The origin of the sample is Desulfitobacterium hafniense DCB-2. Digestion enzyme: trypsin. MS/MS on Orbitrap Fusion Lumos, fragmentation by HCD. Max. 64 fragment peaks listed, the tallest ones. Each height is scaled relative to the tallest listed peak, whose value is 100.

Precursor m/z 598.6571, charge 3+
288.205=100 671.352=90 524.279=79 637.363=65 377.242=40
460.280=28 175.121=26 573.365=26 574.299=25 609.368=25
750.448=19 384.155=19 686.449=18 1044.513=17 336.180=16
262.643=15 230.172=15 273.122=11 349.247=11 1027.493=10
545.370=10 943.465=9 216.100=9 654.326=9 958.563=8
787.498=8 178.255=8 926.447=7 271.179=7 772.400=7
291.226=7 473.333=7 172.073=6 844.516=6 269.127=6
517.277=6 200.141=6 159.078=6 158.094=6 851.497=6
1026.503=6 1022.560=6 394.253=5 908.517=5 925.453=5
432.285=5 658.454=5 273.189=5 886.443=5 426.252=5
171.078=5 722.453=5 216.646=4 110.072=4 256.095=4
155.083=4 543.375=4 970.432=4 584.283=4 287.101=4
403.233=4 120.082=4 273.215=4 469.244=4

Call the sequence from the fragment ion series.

For precursor m/z 598.6571 and charge 3+: neutral mass 1792.949 Da.

Start at 19.018 (water plus a proton) and follow the y series from the C-terminus:
y1 175.121: +156.103 = R
y2 288.205: +113.084 = L/I
y3 403.233: +115.028 = D
y4 517.277: +114.044 = N
y5 574.299: +57.022 = G
y6 671.352: +97.053 = P
y7 772.400: +101.048 = T
y8 886.443: +114.043 = N
y9 943.465: +57.022 = G
y10 1044.513: +101.048 = T
MH+ - last y ion: 749.44 = a gap (residues unknown)

Series: b; read from: N-terminus; start: a proton (1.007):
b1 377.242: +376.235 = F with the terminal +229.16
b2 524.279: +147.037 = M(+15.99)
b3 637.363: +113.084 = L/I
b4 750.448: +113.085 = L/I
b5 851.497: +101.049 = T
b6 908.517: +57.020 = G
b7 1022.560: +114.043 = N

It matches (tmt)-FM(ox)LITGNTPGNDLR, which is 1792.934 Da by calculation. The masses do not tell L from I, so that choice is not read from the ladders.

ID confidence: 0.99
Assignments:
y2: 288.205
y6: 671.352
b2: 524.279
b3: 637.363
b1: 377.242
b2-CH4SO: 460.280
y1: 175.121
b3-CH4SO: 573.365
y5: 574.299
a3: 609.368
b4: 750.448
int(PGND): 384.155
b4-CH4SO: 686.449
y10: 1044.513
y6++: 336.180
whole tag: 230.172
int(TGN): 273.122
a1: 349.247
y10-NH3: 1027.493
y9: 943.465
int(NT): 216.100
y6-NH3: 654.326
b7-CH4SO: 958.563
b5-CH4SO: 787.498
y9-NH3: 926.447
y2-NH3: 271.179
y7: 772.400
int(GN): 172.073
b6-CH4SO: 844.516
int(PGN): 269.127
y4: 517.277
int(TG): 159.078
y1-NH3: 158.094
b5: 851.497
y10-H2O: 1026.503
b7: 1022.560
b6: 908.517
y9-H2O: 925.453
y8: 886.443
a4: 722.453
int(PG): 155.083
int(GND): 287.101
y3: 403.233
immonium F: 120.082